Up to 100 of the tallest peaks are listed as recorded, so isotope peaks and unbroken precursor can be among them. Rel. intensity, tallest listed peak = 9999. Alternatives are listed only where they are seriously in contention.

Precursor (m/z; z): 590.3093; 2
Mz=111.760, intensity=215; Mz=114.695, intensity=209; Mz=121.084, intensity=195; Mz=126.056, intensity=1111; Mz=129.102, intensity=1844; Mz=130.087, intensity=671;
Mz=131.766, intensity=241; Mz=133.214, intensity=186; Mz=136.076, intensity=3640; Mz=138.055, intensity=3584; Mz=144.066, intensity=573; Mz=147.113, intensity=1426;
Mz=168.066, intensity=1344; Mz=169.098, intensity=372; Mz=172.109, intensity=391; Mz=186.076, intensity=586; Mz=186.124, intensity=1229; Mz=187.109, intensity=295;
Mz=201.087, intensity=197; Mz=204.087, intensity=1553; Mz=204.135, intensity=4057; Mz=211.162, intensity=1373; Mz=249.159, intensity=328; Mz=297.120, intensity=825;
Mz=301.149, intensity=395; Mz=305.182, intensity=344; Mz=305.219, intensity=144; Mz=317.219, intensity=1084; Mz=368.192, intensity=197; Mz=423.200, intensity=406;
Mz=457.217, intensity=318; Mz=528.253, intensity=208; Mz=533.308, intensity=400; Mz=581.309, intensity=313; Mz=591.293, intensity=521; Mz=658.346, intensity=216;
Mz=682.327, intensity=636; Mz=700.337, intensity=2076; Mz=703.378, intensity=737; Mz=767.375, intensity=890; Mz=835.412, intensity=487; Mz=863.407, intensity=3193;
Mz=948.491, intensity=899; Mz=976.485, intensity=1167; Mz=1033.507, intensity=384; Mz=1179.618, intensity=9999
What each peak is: y1-H2O = 129.10; y1-NH3 = 130.09; imm(Y) = 136.08; y1 = 147.11; y2-H2O = 186.12; y2-NH3 = 187.11; y2 = 204.14; y3 = 317.22; b8-H2O 2+ = 423.20; b4 = 457.22; b5 = 528.25; precursor-H2O 2+ = 581.31; b7-H2O = 682.33; b7 = 700.34; a8 = 835.41; b8 = 863.41; a9 = 948.49; b9 = 976.49; b10 = 1033.51; precursor = 1179.62
Hits: {"NRADAATYIGK": "almost certain"}
Chemical formula: C50H82N16O17 | Calculated monoisotopic mass: 1178.6044 Da | Error: -0.3 ppm | Explained intensity: 67% | Cleavages seen: 6 of 10 | Species: Bacillus subtilis | Neutral mass: 1178.604 Da | Residues whose order the peaks leave open: N1-D4, A6-T7

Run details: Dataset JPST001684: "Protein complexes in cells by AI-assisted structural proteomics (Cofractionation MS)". The sample was prepared from Bacillus subtilis subsp. subtilis str. 168. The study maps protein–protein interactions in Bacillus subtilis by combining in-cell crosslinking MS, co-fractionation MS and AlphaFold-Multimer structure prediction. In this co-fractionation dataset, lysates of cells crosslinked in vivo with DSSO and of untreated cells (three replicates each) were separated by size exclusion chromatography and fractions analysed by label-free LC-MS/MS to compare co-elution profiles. The sample: strain: 168. The protease here was trypsin. Acquired on Q Exactive.